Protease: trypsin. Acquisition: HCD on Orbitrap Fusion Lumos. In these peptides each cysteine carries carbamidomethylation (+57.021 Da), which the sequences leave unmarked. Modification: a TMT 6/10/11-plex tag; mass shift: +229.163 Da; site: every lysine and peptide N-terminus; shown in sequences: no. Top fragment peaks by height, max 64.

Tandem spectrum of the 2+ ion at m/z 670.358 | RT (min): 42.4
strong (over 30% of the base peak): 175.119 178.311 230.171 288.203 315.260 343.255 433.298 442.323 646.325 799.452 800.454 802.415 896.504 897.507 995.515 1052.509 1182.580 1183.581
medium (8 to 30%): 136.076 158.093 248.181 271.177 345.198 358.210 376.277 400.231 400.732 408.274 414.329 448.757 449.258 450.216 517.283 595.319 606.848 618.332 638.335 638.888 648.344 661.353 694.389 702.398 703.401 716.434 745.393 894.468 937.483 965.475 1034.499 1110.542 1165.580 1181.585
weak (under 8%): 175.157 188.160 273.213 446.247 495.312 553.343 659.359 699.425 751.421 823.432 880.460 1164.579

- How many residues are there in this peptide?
  The peptide has 10 residues.

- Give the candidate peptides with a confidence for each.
  1. DTAEVGYSLR	0.99

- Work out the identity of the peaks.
  - imm. Y, 136.076
- y1-NH3, 158.093
- y1, 175.119
- whole tag, 230.171
- y2-NH3, 271.177
- y2, 288.203
- b1, 345.198
- y3-NH3, 358.210
- b2, 446.247
- b3, 517.283
- y5, 595.319
- a4, 618.332
- b4, 646.325
- parent-H2O²⁺, 661.353
- y6, 694.389
- b5, 745.393
- b6, 802.415
- y7, 823.432
- y8, 894.468
- a7, 937.483
- b7, 965.475
- y9, 995.515
- b8-H2O, 1034.499
- b8, 1052.509

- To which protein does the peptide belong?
  Peptidyl-prolyl cis-trans isomerase CYP28, chloroplastic (CYP28, O65220), residues 131 to 140; number of other genes with the same peptide: 3.

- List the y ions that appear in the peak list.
  y1, y2, y5, y6, y7, y8 and y9.

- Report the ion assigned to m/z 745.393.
  The ion observed at m/z 745.393 is b5. It represents the first 5 residues (DTAEV), charge 1+.

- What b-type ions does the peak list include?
  b1, b2, b3, b4, b5, b6, b7 and b8.